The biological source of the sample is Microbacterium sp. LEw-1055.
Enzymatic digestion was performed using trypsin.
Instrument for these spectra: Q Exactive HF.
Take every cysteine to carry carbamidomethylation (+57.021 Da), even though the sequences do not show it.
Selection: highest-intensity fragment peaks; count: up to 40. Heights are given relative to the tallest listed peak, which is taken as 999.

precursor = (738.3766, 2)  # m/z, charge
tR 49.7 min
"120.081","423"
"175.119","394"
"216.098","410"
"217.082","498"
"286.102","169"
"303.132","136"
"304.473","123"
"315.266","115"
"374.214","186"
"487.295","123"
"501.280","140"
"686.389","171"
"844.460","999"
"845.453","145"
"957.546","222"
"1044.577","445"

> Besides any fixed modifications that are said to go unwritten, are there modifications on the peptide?
None.

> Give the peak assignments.
- 175.119: y1 +R
- 374.214: y4 +GAA
- 487.295: y5 +I
- 686.389: y7 +QA
- 844.460: y9 +SA
- 957.546: y10 +L
- 1044.577: y11 +S
- 217.082: b2 +TD
- 286.102: b3-H2O
- 216.098: internal-SQ
- 303.132: internal-SQS

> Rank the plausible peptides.
TDSQSLSAQAIGAAR (confidence 99%)

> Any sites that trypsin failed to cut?
No missed sites.